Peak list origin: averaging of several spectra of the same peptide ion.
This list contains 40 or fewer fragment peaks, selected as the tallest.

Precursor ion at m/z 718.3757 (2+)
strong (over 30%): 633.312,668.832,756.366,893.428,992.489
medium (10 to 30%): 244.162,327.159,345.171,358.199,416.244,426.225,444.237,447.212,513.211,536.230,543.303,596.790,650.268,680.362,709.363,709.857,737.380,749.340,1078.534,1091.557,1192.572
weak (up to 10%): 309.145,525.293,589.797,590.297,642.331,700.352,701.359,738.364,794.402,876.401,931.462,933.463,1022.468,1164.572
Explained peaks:
244.16	y2 +PK
358.20	y3 +N
642.33	y5 +HF
756.37	y7 +GG
893.43	y8 +H
447.21	y8 2+
992.49	y9 +V
1091.56	y10 +V
589.80	y11 2+ +S
633.31	y12 2+ +S
668.83	y13 2+ +A
345.17	b4
444.24	b5 +V
543.30	b6 +V
680.36	b7 +H
737.38	b8 +G
794.40	b9 +G
931.46	b10 +H
1078.53	b11 +F
1192.57	b12 +N
596.79	b12 2+
876.40	y8-NH3
327.16	b4-H2O
426.23	b5-H2O
525.29	b6-H2O
416.24	a5
1164.57	a12
709.36	precursor-H2O 2+
709.86	precursor-NH3 2+
590.30	y11 2+ isotope
Best hit: VASSVVHGGHFNPK
Match probability: 0.99
Alternatives: nothing close
Modified residues: none
Share of listed intensity explained: 87%
Backbone bonds with an ion: 12 of 13

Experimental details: The specimen is from Zea mays. Fragmentation used: CID.